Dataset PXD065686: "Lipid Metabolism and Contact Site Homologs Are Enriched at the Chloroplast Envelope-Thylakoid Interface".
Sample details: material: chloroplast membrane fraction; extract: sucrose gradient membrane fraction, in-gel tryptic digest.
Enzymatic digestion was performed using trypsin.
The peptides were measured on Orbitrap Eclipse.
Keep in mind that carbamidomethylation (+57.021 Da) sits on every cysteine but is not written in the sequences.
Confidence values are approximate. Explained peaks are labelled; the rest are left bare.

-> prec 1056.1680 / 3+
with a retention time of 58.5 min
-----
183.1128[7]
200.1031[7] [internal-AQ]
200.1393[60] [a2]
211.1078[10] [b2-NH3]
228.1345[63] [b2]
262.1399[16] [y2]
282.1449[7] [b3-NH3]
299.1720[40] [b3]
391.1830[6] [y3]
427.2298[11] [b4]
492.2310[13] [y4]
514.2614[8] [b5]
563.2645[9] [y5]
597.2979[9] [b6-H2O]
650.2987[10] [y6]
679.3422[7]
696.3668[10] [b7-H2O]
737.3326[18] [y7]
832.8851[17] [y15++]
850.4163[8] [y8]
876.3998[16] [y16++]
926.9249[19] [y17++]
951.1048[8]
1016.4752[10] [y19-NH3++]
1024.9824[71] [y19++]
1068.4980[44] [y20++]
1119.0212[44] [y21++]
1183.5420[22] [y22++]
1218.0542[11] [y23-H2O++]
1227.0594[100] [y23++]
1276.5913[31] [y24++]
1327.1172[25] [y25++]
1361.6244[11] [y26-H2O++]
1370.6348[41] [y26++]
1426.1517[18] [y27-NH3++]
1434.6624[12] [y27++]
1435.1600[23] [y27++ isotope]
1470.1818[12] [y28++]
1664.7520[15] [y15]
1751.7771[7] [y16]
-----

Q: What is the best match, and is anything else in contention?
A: NLAQSTVSETSPVTSPESSREEISSATEDK
ID confidence: confident
Close rivals: none

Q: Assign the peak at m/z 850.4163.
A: m/z 850.4163 is labelled y8, which refers to the last 8 residues (ISSATEDK), charge 1+.